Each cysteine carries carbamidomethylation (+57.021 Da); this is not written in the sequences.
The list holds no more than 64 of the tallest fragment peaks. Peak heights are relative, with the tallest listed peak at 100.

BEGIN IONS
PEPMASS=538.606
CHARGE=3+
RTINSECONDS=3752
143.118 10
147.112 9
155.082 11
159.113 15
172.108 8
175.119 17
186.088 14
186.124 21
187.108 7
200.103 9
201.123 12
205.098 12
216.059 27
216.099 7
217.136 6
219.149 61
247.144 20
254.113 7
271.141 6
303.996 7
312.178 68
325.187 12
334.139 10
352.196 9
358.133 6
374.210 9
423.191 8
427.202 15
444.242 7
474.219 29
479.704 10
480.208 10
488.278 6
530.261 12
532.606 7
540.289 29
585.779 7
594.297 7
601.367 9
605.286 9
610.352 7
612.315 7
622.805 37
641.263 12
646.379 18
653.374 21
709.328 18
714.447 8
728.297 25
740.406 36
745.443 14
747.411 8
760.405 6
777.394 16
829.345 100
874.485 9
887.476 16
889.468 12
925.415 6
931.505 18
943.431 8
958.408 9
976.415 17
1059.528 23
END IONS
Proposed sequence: QAAVGQGDFSLLDHR - 0.99
Modifications: none
Molecular formula: C69H108N22O23
Matched intensity: 39%
Backbone bonds with an ion: 13 of 14
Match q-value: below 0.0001
Taxon: Bos taurus
Observed mass: 1612.796 Da
Labelled peaks:
  172.108 a2
  175.119 y1
  200.103 b2
  205.098 y3-H2O++
  254.113 b3-NH3
  271.141 b3
  312.178 y2
  352.196 b4-H2O
  358.133 int(GQGD)
  427.202 y3
  444.242 y7++
  530.261 y9++
  532.606 precursor-H2O+++
  540.289 y4
  585.779 y10-NH3++
  594.297 y10++
  612.315 b7
  622.805 y11++
  653.374 y5
  709.328 b8-H2O
  740.406 y6
  887.476 y7
  943.431 b10-H2O
  1059.528 y9

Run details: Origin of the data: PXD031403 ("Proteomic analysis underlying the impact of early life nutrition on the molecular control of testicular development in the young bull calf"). organism=Bos taurus. The enzyme used for digestion was trypsin. Fragmentation was carried out by HCD, with Q Exactive as the instrument.